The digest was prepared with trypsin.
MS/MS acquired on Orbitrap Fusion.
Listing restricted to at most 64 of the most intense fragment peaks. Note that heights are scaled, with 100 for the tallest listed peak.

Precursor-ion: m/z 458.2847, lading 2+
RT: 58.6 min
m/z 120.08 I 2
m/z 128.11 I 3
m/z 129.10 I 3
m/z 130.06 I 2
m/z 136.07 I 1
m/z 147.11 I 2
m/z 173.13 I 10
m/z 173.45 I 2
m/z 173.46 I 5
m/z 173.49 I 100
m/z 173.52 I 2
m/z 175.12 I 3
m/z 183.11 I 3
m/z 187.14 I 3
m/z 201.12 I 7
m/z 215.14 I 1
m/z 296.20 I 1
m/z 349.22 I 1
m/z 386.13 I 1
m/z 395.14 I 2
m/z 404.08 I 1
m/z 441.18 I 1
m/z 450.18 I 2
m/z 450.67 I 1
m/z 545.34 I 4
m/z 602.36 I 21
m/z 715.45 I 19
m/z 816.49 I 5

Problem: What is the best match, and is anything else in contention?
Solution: {"VTLGSGLLR": "very strong"}

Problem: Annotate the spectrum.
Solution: 173.13 -> a2, 175.12 -> y1, 183.11 -> b2-H2O, 201.12 -> b2, 296.20 -> b3-H2O, 349.22 -> y7-H2O^2+, 545.34 -> y5, 602.36 -> y6, 715.45 -> y7, 816.49 -> y8

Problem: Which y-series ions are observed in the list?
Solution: y1, y5, y6, y7 and y8.